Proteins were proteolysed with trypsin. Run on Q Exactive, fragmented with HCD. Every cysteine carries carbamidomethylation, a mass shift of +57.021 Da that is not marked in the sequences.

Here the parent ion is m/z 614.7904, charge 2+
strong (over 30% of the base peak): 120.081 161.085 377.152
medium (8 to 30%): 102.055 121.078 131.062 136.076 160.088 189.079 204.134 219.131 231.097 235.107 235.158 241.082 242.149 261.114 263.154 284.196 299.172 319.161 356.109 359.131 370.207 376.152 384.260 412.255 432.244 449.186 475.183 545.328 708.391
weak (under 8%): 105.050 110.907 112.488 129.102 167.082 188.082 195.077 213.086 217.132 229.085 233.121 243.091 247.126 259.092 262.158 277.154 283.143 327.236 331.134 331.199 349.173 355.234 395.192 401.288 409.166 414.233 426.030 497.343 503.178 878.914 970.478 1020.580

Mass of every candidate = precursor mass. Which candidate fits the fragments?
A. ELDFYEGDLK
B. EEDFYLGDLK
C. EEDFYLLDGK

EEDFYLLDGK, option C.

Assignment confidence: 99%
Fragment annotation: imm. F at 120.08; y2 at 204.13; y3 at 319.16; y5 at 545.33; b3-H2O at 356.11; y4 at 432.24; a2 at 231.10; y6 at 708.39; imm. Y at 136.08; b2-H2O at 241.08; a1 at 102.06; y8 at 970.48; b4-H2O at 503.18; b2 at 259.09; y1-H2O at 129.10; y4-H2O at 414.23